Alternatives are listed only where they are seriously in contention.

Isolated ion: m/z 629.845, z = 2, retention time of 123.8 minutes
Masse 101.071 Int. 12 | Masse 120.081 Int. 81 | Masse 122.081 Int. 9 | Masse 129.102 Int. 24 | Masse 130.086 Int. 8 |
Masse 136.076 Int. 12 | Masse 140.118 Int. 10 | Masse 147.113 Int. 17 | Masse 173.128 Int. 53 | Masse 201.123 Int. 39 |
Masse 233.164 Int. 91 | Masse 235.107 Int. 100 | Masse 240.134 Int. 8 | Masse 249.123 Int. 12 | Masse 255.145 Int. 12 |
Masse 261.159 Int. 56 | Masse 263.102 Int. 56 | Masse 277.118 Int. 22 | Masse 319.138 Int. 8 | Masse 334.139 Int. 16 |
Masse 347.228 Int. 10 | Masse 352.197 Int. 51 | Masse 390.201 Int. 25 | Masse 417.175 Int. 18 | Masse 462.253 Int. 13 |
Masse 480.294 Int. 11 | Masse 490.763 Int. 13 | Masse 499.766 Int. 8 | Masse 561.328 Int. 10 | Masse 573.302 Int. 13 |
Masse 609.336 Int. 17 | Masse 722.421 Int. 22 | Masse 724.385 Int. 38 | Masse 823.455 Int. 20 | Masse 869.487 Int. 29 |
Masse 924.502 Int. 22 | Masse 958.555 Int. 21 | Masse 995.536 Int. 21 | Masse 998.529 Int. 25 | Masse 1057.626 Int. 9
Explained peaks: imm F 120.081 | a2 233.164 | int(FE-CO) 249.123 | y2 255.145 | b2 261.159 | int(FE) 277.118 | y3 352.197 | b3 390.201 | y4 480.294 | y8-H2O++ 490.763 | y8++ 499.766 | y9++ 573.302 | y5 609.336 | y6 722.421 | y7 869.487 | y8 998.529
Matches:
- LFEFLEKPHV	very high, 99%
Modifications: none
Molecular formula: C62H91N13O15
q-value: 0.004
Termini: one end was not made by the enzyme

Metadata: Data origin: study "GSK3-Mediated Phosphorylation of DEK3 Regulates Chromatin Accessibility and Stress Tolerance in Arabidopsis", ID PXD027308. Source organism: Arabidopsis thaliana. Conditions of this sample: material: seedling nuclei; time: 10 days old; genotype: DEK3-GFP wild type; treatment: GFP immunoprecipitation; extract: anti-GFP pull-down of cross-linked nuclear extract. Cleaved with trypsin. Instrument = Q Exactive; fragmentation = HCD.